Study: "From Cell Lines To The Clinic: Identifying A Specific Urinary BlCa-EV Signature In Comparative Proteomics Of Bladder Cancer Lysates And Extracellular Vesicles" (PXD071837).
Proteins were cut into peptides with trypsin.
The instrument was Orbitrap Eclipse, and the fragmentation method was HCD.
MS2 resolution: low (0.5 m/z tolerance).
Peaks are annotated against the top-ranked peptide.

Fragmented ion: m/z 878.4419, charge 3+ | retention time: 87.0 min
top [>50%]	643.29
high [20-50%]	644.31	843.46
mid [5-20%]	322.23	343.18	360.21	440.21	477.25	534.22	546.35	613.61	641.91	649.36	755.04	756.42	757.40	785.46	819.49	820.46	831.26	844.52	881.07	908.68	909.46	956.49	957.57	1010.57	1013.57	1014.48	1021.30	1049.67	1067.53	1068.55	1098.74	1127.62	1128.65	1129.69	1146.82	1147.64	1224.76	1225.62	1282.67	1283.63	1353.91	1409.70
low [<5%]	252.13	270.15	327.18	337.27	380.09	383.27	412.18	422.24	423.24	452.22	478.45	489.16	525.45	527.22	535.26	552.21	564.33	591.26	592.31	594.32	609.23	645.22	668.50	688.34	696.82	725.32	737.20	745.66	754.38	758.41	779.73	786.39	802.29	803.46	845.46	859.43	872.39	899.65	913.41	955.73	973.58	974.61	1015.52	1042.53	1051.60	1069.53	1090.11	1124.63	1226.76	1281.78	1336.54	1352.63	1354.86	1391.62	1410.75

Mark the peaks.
{"y3+": 360.21, "y5+": 546.35, "y6+": 643.29, "y6++": 322.23, "y7+": 756.42, "y8+": 843.46, "y10+": 1013.57, "y13+": 1281.78, "b4+": 343.18, "b5+": 440.21, "b7+": 594.32, "b9+": 819.49, "b11+": 973.58, "b15+": 1352.63, "b10-NH3+": 859.43, "y9+ or b11-NH3+": 956.49, "y11+ or b13+": 1127.62, "y6+ M+1": 644.31, "b9+ M+1": 820.46, "y8+ M+1": 844.52}

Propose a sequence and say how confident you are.
GDIGPPGPQGPPGPQGPNGLSIPGEQGR (prob. 99%)